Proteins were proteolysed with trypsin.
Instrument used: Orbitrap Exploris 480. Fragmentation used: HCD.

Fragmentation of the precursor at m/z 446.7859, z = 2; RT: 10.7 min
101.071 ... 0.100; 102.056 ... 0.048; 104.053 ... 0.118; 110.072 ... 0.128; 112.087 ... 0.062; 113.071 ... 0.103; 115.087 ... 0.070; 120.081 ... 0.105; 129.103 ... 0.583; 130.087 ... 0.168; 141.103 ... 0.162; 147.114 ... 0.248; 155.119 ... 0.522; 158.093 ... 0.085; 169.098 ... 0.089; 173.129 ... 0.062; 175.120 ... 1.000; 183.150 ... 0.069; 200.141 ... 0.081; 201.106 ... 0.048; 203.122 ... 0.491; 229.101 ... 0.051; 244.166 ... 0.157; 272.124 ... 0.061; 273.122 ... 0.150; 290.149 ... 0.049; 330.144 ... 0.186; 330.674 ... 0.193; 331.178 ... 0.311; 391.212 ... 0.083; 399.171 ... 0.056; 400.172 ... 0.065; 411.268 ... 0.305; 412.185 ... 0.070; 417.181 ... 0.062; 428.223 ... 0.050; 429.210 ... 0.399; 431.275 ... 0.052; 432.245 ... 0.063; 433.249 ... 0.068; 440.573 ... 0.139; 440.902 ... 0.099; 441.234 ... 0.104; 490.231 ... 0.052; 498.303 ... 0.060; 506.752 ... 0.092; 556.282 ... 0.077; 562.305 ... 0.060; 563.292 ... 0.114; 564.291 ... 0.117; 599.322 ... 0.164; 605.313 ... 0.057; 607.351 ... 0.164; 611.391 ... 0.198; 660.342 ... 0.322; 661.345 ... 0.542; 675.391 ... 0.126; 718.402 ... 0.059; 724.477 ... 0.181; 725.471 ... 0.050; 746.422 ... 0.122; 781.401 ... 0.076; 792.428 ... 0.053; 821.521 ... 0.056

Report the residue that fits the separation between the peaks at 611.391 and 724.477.
The residue matching the gap of 113.086 is leucine or isoleucine (L/I), residue mass 113.084.

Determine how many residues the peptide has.
8 residues in total.

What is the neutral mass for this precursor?
The m/z less the proton mass (1.00728), all multiplied by 2, is 891.557 Da.

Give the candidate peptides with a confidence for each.
APILHTLK
Chance of being right: 99%

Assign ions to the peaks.
110.072 (H immonium); 129.103 (y_1-H2O); 130.087 (y_1-NH3); 141.103 (a_2); 147.114 (y_1); 169.098 (b_2); 411.268 (y_7++); 498.303 (y_4); 611.391 (y_5); 724.477 (y_6)